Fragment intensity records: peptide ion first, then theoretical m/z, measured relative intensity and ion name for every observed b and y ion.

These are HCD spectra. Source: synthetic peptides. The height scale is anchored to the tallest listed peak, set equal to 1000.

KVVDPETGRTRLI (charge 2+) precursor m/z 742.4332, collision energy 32
228.1707	10 (b2)
327.2391	10 (b3)
401.2871	4 (y3)
408.7561	22 (y7^2+)
442.2660	101 (b4)
502.3347	6 (y4)
521.8038	1000 (y9^2+)
579.3173	13 (y10^2+)
620.3439	22 (b11^2+)
628.8515	15 (y11^2+)
668.3614	9 (b6)
676.8859	6 (b12^2+)
678.3857	7 (y12^2+)
816.5050	12 (y7)
1042.6003	64 (y9)
1157.6273	5 (y10)
1239.6804	7 (b11)
1256.6957	5 (y11)

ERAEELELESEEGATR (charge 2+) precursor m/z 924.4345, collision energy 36
175.1190	1000 (y1)
276.1666	641 (y2)
286.1510	157 (b2)
404.2252	533 (y4)
486.2307	116 (b4)
533.2678	209 (y5)
615.2733	331 (b5)
749.3424	408 (y7)
857.4000	198 (b7)
859.9132	148 (y15^2+)
878.3850	169 (y8)
991.4691	497 (y9)
1099.5266	364 (b9)
1120.5117	317 (y10)
1233.5957	432 (y11)

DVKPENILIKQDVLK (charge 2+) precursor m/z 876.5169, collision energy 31
147.1128	86 (y1)
215.1026	45 (b2)
260.1969	134 (y2)
343.1976	41 (b3)
359.2653	103 (y3)
440.2504	20 (b4)
474.2922	55 (y4)
569.2930	26 (b5)
592.3741	30 (y10^2+)
602.3508	92 (y5)
639.8745	33 (b11^2+)
656.8954	17 (y11^2+)
683.3359	9 (b6)
705.4218	704 (y12^2+)
730.4457	264 (y6)
746.9221	21 (b13^2+)
769.4692	444 (y13^2+)
796.4199	70 (b7)
803.4642	47 (b14^2+)
819.0034	231 (y14^2+)
843.5298	161 (y7)
909.5040	46 (b8)
956.6139	219 (y8)
1022.5881	102 (b9)
1069.6980	69 (y9)
1183.7408	91 (y10)
1278.7416	24 (b11)
1312.7834	43 (y11)
1393.7686	63 (b12)
1409.8362	1000 (y12)
1492.8369	39 (b13)
1605.9210	12 (b14)

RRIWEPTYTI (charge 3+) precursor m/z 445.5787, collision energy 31
132.1019	996 (y1)
233.1496	284 (y2)
371.2114	511 (b5^2+)
419.7378	269 (b6^2+)
470.2616	1000 (b7^2+)
551.7933	602 (b8^2+)
602.3171	113 (b9^2+)
741.4155	125 (b5)

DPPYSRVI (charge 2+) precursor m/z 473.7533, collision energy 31
132.1019	38 (y1)
213.0870	109 (b2)
231.1703	6 (y2)
310.1397	25 (b3)
358.6718	7 (b6^2+)
367.7134	125 (y6^2+)
387.2714	8 (y3)
416.2398	98 (y7^2+)
474.3035	103 (y4)
637.3668	192 (y5)
734.4196	1000 (y6)

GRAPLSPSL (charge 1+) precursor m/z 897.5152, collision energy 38
214.1299	942 (b2)
219.1339	258 (y2)
285.1670	535 (b3)
316.1867	1000 (y3)
403.2187	436 (y4)
495.3038	184 (b5)
582.3358	203 (b6)
613.3555	300 (y6)
684.3926	113 (y7)
766.4206	208 (b8)
840.4938	42 (y8)

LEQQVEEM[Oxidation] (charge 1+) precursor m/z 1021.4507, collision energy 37
166.0532	891 (y1)
243.1339	1000 (b2)
295.0958	155 (y2)
371.1925	872 (b3)
499.2511	376 (b4)

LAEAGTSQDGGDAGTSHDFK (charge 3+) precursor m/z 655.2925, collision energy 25
147.1128	70 (y1)
185.1284	742 (b2)
294.1812	205 (y2)
314.1711	310 (b3)
385.2082	167 (b4)
409.2082	33 (y3)
442.2296	45 (b5)
543.2773	41 (b6)
546.2413	101 (y11^2+)
603.7547	117 (y12^2+)
633.2991	69 (y5)
667.7840	140 (y13^2+)
711.3000	365 (y14^2+)
734.3468	68 (y6)
761.8239	216 (y15^2+)
790.3346	910 (y16^2+)
825.8531	1000 (y17^2+)
835.8481	36 (b18^2+)
862.4053	119 (y8)
873.3948	144 (b9)
890.3745	842 (y18^2+)
925.8930	431 (y19^2+)
1091.4752	62 (y11)
1206.5022	52 (y12)

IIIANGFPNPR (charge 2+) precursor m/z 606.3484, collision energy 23
175.1190	29 (y1)
227.1754	918 (b2)
272.1717	118 (y2)
340.2595	370 (b3)
386.2146	28 (y3)
401.2037	87 (y7^2+)
411.2966	229 (b4)
483.2674	731 (y4)
493.2643	622 (y9^2+)
525.3395	84 (b5)
549.8063	91 (y10^2+)
582.3610	56 (b6)
630.3358	181 (y5)
687.3573	472 (y6)
729.4294	86 (b7)
801.4002	716 (y7)
872.4373	902 (y8)
985.5214	1000 (y9)
1098.6055	25 (y10)

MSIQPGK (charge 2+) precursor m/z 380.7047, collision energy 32
147.1128	86 (y1)
204.1343	121 (y2)
219.0798	63 (b2)
301.1870	1000 (y3)
332.1638	4 (b3)
429.2456	33 (y4)
542.3297	29 (y5)
629.3617	161 (y6)